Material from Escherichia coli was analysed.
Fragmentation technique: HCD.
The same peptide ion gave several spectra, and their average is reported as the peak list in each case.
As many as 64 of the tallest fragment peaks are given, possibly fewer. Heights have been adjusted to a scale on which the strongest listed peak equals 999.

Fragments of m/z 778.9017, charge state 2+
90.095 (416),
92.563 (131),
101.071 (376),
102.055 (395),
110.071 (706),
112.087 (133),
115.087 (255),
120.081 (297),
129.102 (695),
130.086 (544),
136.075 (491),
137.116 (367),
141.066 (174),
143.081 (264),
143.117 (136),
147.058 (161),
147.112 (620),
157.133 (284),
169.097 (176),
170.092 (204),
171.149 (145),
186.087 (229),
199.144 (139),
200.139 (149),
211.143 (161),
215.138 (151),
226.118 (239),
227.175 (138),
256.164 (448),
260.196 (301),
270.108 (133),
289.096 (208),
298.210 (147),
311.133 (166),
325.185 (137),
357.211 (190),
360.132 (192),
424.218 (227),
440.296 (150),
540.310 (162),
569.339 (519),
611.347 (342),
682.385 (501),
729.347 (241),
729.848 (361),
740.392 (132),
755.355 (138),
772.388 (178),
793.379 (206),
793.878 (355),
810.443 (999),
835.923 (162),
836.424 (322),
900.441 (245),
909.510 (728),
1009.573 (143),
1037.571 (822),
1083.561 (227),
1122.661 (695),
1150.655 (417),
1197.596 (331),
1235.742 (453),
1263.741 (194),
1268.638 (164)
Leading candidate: AALANM(carb)VQAAQNLR(carb)
ID confidence: about even, 60%
Annotated peaks: 101.071 [Q immonium], 115.087 [a2], 143.081 [b2], 256.164 [b3], 424.218 [b5-NH3]